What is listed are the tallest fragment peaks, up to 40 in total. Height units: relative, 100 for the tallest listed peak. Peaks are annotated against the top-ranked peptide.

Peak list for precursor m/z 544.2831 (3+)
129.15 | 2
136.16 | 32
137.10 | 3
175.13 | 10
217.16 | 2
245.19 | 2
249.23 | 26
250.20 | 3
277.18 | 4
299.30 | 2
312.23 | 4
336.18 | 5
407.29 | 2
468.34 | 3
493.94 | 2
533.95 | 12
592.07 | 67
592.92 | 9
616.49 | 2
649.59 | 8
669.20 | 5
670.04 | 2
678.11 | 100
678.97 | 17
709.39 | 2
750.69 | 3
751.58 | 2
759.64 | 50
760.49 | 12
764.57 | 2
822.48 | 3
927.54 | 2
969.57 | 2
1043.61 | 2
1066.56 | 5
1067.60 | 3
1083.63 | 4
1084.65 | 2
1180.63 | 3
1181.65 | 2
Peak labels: 175.13 is y1, 312.23 is y2, 468.34 is y3, 1083.63 is y8, 592.07 is y9²⁺, 649.59 is y10²⁺, 678.11 is y11²⁺, 759.64 is y12²⁺, 277.18 is b2, 709.39 is y5-NH3, 822.48 is y6-NH3, 969.57 is y7-NH3, 1066.56 is y8-NH3, 249.23 is a2, 136.16 is immonium Y, 1067.60 is y8-NH3 iso1, 1084.65 is y8 iso1
Call: LYGDVPFIEERHR
Estimated confidence: 99%
Modifications: none; Mass error: +0.7 ppm; Backbone bonds with an ion: 8 of 12; Source protein: CTP synthase 2 (CTPS2, Q9NRF8); Residues: 467-479

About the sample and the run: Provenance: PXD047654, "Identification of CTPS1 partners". Biological source: Homo sapiens. Conditions of this sample: strain: HEK293T; material: cells; extract: GFP-Trap immunoprecipitate, on-bead tryptic digest. The sample was digested using trypsin. Tandem mass spectra were obtained on Orbitrap Fusion by means of HCD fragmentation. Fragment m/z values are accurate only to about 0.5.